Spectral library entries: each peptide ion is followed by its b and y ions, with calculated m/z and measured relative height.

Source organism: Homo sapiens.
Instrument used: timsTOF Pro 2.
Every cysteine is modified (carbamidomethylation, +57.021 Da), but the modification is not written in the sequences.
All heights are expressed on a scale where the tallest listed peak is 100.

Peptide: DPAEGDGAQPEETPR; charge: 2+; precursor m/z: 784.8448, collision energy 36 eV
272.172	42	y2
284.124	48	b3
373.219	44	y3
413.167	42	b4
470.188	48	b5
502.262	26	y4
585.215	40	b6
631.305	25	y5
642.237	27	b7
713.274	43	b8
728.357	100	y6
841.332	39	b9
856.416	37	y7
927.453	29	y8
984.474	10	y9
1099.501	9	y10
1156.523	10	y11
1196.470	12	b12
1285.566	21	y12

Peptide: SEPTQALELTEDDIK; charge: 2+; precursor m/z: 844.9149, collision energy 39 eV
217.082	51	b2
260.197	34	y2
314.135	47	b3
375.224	31	y3
415.182	29	b4
490.251	8	y4
543.241	58	b5
614.278	77	b6
619.293	82	y5
720.341	100	y6
727.362	58	b7
833.425	21	y7
856.405	18	b8
962.468	74	y8
969.489	21	b9
1070.536	10	b10
1075.552	56	y9
1146.589	45	y10
1199.579	18	b11
1274.647	18	y11
1375.695	9	y12
1472.748	8	y13

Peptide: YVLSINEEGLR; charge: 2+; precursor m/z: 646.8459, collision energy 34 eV
263.139	55	b2
345.224	39	y3
376.223	17	b3
474.267	25	y4
603.310	100	y5
717.353	69	y6
830.437	17	y7
917.469	63	y8
1030.553	43	y9
1129.621	32	y10

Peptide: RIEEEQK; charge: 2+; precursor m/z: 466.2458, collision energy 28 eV
270.192	41	b2
275.171	21	y2
399.235	27	b3
404.214	26	y3
528.278	36	b4
533.257	18	y4
657.320	100	b5
785.379	33	b6

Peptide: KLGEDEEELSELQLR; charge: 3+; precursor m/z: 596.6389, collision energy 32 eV
288.203	29	y2
373.214	40	y6++
416.262	70	y3
428.250	9	b4
465.706	53	b8++
529.346	99	y4
543.277	87	b5
658.388	85	y5
672.320	59	b6
745.420	65	y6
801.362	100	b7
858.504	50	y7
930.405	53	b8
987.547	44	y8
1043.489	20	b9
1116.589	9	y9

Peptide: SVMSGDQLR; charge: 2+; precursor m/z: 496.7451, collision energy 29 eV
288.203	11	y2
318.148	16	b3
416.262	33	y3
531.289	11	y4
577.229	4	b6
588.310	24	y5
675.342	100	y6
806.383	56	y7